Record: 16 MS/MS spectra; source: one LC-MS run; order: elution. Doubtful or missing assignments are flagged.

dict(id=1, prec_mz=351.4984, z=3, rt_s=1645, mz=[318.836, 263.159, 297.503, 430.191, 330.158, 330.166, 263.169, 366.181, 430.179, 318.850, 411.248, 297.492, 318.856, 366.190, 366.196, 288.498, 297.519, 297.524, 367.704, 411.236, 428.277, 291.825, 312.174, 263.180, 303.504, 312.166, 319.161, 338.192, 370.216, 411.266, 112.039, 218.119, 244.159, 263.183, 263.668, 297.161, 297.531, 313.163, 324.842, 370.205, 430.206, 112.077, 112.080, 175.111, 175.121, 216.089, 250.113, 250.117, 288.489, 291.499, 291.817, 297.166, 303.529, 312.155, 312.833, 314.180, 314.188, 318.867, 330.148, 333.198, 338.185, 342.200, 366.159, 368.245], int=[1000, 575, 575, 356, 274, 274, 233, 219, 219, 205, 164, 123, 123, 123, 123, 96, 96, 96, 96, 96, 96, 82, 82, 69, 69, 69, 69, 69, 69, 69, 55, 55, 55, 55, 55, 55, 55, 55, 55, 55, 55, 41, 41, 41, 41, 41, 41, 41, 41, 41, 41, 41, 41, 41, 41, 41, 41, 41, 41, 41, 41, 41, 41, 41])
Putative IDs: no confident match

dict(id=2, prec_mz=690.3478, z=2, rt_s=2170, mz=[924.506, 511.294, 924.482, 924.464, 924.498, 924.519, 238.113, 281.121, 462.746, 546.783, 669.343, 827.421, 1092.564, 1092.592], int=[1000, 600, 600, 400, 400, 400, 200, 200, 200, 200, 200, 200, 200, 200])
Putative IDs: not identified

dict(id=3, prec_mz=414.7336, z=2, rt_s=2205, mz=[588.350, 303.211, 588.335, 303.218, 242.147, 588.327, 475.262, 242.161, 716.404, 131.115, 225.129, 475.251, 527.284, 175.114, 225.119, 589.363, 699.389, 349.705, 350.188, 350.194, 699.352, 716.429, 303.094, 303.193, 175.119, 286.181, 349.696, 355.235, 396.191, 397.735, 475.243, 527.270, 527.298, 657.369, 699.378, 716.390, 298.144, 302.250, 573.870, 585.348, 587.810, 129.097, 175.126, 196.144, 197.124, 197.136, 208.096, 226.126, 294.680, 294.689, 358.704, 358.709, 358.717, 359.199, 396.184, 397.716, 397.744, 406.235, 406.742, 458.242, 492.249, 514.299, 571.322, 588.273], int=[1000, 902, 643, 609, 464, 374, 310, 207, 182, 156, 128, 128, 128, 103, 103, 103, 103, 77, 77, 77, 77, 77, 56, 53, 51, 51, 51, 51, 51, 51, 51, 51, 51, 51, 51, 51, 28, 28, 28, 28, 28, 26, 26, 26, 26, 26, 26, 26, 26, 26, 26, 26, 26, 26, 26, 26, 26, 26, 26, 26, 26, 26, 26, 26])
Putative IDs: none found

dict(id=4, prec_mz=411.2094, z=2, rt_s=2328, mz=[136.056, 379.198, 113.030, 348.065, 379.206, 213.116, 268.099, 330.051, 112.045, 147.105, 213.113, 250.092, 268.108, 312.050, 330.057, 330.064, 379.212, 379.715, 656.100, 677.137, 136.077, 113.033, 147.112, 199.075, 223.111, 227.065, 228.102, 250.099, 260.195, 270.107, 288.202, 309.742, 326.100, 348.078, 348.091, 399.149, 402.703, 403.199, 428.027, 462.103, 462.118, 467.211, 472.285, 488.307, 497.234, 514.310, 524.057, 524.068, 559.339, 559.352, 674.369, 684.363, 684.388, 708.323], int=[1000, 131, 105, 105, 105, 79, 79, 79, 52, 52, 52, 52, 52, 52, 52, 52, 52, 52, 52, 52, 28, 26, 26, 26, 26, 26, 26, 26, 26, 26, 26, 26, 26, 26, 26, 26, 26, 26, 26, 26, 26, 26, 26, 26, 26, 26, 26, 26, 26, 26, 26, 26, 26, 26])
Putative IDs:
1. M[Oxidation]DAEVLK | good
Share of listed intensity explained: 9%
Order not shown by the fragments: E4-V5
Peak labels:
precursor-CH4SO++ 379.21
y1 147.11
y2 260.20
b3-CH4SO 270.11
b4-CH4SO 399.15
y4 488.31
y5 559.34
y6 674.37

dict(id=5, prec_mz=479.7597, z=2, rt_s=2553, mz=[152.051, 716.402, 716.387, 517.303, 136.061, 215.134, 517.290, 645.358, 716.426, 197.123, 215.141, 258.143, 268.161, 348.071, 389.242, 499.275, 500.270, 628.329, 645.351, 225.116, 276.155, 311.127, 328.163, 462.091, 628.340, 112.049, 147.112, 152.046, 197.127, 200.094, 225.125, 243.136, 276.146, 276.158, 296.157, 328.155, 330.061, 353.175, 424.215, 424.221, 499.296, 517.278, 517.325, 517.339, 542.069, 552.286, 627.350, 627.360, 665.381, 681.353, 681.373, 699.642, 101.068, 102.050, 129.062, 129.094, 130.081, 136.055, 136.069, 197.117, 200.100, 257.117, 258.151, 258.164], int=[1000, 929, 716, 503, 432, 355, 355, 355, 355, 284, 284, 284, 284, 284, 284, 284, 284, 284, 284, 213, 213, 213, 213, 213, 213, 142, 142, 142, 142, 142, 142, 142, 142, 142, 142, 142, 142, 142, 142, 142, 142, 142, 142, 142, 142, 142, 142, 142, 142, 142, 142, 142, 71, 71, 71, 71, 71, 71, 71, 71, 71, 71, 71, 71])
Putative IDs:
1. ELAQQIEK | good
Share of listed intensity explained: 33%
Source protein: RNA helicase (CHLRE_06g298650v5, A0A2K3DQS2)
Order not shown by the fragments: E1-L2
Peak labels:
y6 716.39
y4 517.30
y5 645.36
a2 215.14
y2-H2O 258.14
y3 389.24
y4-NH3 500.27
y5-NH3 628.33
y2 276.16
internal AQQ 328.16
y1 147.11
b2-H2O 225.13
b2 243.14
b3-H2O 296.16
b4-H2O 424.22
y4-H2O 499.30
b5-H2O 552.29
y5-H2O 627.35

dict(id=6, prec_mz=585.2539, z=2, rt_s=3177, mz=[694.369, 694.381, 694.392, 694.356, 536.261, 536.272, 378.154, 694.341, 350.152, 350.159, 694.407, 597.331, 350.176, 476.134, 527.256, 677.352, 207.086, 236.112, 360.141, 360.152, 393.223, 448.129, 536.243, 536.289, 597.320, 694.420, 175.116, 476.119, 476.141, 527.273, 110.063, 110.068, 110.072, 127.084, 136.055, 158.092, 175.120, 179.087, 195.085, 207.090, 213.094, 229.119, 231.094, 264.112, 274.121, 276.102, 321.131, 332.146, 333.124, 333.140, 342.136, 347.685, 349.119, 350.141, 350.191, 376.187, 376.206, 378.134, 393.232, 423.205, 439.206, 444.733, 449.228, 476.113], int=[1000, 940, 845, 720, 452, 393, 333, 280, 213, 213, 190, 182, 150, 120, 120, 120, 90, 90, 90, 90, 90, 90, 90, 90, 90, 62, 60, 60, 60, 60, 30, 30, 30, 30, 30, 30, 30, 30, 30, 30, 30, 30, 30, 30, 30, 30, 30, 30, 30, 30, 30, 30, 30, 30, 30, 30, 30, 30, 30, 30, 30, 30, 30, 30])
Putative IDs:
1. GGS[Phospho]GHPGFFAR | tentative
Peak labels:
y6 694.37
precursor-H3PO4++ 536.26
b5-H3PO4 378.15
b5 476.13
y6-NH3 677.35
y3 393.22
y5 597.32
imm(H) 110.07
y1-NH3 158.09
y1 175.12
y6++ 347.69
y3-NH3 376.21
internal GFFA 423.21
y8++ 444.73

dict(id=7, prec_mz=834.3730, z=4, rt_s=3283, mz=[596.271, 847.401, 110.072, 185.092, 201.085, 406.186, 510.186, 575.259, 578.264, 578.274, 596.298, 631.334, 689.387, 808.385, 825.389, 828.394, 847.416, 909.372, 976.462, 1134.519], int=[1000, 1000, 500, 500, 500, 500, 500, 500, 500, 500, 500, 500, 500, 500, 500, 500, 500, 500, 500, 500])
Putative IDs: unassigned

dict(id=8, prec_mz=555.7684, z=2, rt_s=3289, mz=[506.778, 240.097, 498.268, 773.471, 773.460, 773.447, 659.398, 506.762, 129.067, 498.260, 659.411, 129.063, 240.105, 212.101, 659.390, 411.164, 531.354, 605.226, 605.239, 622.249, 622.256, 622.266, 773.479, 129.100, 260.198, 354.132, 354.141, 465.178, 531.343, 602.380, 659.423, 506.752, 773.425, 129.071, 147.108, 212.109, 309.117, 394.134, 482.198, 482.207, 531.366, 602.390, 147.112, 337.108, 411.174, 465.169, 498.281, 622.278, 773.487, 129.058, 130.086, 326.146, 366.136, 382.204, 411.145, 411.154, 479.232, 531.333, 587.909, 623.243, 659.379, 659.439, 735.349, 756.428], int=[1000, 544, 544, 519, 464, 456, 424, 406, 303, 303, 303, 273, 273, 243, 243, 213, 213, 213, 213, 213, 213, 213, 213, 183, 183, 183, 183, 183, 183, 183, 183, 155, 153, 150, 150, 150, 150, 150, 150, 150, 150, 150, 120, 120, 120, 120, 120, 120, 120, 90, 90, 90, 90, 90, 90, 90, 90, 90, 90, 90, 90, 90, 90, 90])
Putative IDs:
1. [Acetyl]-S[Phospho]QNGAGTLIK | good
Share of listed intensity explained: 28%
Source protein: UDP-glucuronate decarboxylase (CHLRE_03g169400v5, A8IEW6)
Order not shown by the fragments: S1-Q2, G6-L8
Peak labels:
precursor-H3PO4++ 506.78
b2-H3PO4 240.10
y8 773.45
y7 659.41
b4-H3PO4 411.16
y5 531.35
y2 260.20
b3-H3PO4 354.14
b5-H3PO4 482.20
y6 602.39
y1 147.11
y1-NH3 130.09
y8-NH3 756.43

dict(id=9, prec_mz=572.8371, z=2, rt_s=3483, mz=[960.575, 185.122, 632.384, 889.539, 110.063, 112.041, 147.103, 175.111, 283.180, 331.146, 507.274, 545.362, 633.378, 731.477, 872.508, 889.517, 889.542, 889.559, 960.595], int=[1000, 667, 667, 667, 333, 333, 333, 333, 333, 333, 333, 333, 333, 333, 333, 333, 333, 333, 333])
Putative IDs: not identified

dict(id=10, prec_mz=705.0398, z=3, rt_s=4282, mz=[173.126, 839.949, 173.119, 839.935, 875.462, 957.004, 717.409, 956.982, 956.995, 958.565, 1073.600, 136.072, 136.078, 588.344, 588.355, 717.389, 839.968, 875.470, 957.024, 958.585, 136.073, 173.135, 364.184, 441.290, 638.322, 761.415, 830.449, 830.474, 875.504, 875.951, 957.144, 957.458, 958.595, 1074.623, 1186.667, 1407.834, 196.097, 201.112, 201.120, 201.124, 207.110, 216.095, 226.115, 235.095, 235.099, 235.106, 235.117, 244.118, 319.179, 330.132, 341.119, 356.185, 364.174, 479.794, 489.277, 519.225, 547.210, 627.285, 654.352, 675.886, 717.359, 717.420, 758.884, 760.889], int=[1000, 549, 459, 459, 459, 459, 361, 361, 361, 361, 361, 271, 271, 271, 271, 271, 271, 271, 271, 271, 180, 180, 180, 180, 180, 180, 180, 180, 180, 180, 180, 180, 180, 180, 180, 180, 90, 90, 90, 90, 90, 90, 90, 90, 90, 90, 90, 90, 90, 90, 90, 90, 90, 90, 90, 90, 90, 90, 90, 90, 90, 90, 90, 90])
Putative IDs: no confident match

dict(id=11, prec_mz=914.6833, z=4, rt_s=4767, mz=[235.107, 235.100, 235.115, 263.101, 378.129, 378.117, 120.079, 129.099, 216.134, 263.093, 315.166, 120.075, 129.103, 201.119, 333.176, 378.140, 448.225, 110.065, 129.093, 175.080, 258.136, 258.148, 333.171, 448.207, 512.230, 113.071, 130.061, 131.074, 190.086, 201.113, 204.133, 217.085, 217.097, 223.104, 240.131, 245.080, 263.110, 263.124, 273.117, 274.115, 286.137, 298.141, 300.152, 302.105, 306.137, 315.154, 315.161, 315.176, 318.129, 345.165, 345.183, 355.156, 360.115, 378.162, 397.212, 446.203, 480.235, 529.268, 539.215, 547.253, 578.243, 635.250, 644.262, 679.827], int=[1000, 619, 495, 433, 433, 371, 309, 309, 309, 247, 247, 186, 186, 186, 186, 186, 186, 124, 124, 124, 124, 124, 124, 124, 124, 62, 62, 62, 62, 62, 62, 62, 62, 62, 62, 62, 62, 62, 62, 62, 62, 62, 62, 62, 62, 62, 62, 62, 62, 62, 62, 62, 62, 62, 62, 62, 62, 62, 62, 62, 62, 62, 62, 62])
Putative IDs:
1. DFDLSGLSKPLEGDLSGTNFHKTSM[Oxidation]TAY[Phospho]VDEGK | speculative
2. DFDLSGLSKPLEGDLSGTNFHKTSM[Oxidation]T[Phospho]AYVDEGK | speculative
3. DFDLSGLS[Phospho]KPLEGDLSGTNFHKTSM[Oxidation]TAYVDEGK | speculative
4. DFDLSGLSKPLEGDLSGTNFHKTS[Phospho]M[Oxidation]TAYVDEGK | speculative
Peak labels for the leading candidate:
a2 235.11
b2 263.10
b3 378.13
imm(F) 120.08
y3-H2O 315.17
y1-H2O 129.10
y3 333.18
y4 448.21
internal PLEGD 512.23
y2 204.13
internal GTN 273.12
internal GDL 286.14
internal LEG 300.15
b3-H2O 360.12
b5 578.24

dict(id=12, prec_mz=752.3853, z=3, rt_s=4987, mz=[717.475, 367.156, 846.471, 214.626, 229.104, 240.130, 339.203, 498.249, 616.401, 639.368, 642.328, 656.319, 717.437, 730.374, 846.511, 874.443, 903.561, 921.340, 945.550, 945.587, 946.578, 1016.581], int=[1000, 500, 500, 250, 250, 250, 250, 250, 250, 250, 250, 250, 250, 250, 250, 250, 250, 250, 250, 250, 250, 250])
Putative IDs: unassigned

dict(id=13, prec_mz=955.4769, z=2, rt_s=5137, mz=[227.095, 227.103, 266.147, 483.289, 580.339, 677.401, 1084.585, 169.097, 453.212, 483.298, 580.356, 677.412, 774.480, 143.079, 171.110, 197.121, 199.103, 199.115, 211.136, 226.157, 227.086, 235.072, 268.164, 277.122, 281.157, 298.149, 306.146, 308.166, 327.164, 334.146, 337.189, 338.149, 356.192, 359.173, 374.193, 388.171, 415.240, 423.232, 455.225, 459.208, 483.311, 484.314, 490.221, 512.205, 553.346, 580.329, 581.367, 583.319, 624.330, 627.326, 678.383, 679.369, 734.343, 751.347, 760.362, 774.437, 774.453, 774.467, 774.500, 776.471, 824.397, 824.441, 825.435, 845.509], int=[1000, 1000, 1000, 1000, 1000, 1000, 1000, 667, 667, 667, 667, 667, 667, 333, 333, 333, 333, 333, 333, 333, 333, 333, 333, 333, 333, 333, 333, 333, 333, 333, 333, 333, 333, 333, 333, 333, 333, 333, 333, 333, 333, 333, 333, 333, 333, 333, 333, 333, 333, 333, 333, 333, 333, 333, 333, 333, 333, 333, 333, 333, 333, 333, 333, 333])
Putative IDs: no confident match

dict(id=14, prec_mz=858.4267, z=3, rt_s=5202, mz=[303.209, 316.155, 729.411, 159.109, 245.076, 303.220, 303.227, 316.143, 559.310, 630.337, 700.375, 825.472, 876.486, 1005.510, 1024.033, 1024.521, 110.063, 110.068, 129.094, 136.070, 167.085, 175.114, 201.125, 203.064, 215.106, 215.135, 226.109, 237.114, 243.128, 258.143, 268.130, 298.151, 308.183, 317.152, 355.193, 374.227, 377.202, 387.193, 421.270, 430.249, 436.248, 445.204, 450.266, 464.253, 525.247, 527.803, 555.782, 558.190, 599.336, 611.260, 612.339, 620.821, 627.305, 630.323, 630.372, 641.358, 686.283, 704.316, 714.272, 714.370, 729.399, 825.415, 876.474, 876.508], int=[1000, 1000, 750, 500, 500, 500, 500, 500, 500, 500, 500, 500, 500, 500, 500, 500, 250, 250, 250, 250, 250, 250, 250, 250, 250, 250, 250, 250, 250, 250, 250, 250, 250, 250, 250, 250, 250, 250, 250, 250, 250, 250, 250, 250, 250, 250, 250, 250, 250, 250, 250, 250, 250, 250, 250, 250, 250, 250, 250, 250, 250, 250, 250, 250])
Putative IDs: unidentified

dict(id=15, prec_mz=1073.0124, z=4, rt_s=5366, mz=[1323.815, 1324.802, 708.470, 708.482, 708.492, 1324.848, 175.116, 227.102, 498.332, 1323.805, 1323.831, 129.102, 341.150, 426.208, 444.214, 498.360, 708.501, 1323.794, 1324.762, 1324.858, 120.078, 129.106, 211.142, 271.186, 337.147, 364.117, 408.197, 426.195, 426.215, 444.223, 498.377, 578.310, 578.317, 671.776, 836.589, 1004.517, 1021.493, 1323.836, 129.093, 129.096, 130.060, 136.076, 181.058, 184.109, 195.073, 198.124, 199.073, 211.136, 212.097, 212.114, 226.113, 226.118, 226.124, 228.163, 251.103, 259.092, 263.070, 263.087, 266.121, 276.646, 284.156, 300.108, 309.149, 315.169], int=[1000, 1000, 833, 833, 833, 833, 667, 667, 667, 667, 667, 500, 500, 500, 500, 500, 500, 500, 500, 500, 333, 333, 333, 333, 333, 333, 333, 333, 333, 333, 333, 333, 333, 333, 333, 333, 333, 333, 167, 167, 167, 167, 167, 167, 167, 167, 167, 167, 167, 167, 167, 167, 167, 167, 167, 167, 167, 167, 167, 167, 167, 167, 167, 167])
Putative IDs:
1. EDKAPSKEAT[Phospho]PAVDY[Phospho]GPEEWETM[Oxidation]DIPNEFKPLPLLR | speculative
2. EDKAPSKEAT[Phospho]PAVDYGPEEWET[Phospho]M[Oxidation]DIPNEFKPLPLLR | speculative
3. EDKAPS[Phospho]KEAT[Phospho]PAVDYGPEEWETM[Oxidation]DIPNEFKPLPLLR | speculative
Peak labels for the leading candidate:
y6 708.48
y1 175.12
y4 498.33
b4 444.21
y11 1323.79
imm(F) 120.08
b4-H2O 426.20
y7 836.59
imm(Y) 136.08

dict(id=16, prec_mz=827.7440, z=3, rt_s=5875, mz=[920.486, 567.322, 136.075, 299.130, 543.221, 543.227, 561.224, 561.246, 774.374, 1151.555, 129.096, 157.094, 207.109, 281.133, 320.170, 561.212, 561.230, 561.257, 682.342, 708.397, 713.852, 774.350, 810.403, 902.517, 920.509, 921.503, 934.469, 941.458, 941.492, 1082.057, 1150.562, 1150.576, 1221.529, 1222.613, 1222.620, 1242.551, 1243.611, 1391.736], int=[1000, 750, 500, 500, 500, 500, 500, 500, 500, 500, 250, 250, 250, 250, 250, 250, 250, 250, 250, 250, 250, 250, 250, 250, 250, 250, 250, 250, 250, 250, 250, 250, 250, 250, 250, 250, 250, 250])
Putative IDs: unknown

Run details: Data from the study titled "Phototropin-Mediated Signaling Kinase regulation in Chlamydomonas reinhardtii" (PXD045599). Taxonomy: Chlamydomonas reinhardtii. Phosphoproteomics of Chlamydomonas reinhardtii wild type and phototropin mutant cells to find kinases in the phototropin signaling pathway. Cells were dark acclimated and then exposed to blue light. Cleavage enzyme: trypsin. Spectrometer: TripleTOF 5600.